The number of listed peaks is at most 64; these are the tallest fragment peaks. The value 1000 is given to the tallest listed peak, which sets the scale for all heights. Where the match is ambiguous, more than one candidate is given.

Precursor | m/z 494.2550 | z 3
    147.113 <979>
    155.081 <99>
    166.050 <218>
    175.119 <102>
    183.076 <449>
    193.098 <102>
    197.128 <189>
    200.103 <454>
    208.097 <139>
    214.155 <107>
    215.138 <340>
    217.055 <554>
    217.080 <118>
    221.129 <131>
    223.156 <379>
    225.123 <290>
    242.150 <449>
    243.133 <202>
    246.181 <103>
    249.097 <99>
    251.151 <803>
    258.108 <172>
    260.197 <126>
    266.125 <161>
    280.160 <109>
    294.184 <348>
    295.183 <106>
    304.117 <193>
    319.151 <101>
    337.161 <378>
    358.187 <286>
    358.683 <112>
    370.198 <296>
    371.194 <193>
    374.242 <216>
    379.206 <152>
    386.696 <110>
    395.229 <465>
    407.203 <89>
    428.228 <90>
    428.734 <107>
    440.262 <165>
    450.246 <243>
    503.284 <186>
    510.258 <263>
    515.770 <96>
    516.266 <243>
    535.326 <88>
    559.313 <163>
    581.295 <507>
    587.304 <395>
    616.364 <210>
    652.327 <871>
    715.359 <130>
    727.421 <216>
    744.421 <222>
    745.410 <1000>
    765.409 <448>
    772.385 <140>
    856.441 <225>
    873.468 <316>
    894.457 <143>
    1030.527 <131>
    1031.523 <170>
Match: AQHLHQ[Deamidated]LAADTFK, probability 0.90; else AQHLHQLAADTFK isolated at M+1, probability 0.05
A deamidated peptide is hard to tell from a heavier isotope of the unmodified one.
Calculated monoisotopic mass: 1479.7470 Da
Mass error: -2.6 ppm
Share of listed intensity explained: 43%
Ion assignments, taking the likeliest candidate:
ion	m/z
y1	147.113
b2-NH3	183.076
b2	200.103
AAD internal	258.108
y2	294.184
b3-H2O	319.151
b3	337.161
b6^2	358.683
LAAD internal	371.194
QHL internal	379.206
y3	395.229
b4	450.246
y4	510.258
y9^2	516.266
a5	559.313
y5	581.295
b5	587.304
y6	652.327
y7	765.409
y8	894.457
y9	1031.523

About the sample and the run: The origin of the sample is Bos taurus. Recorded for this sample: material: anterior pituitary; time: 21 weeks of age. For digestion, trypsin was used. Instrument: Q Exactive HF (fragmentation by HCD).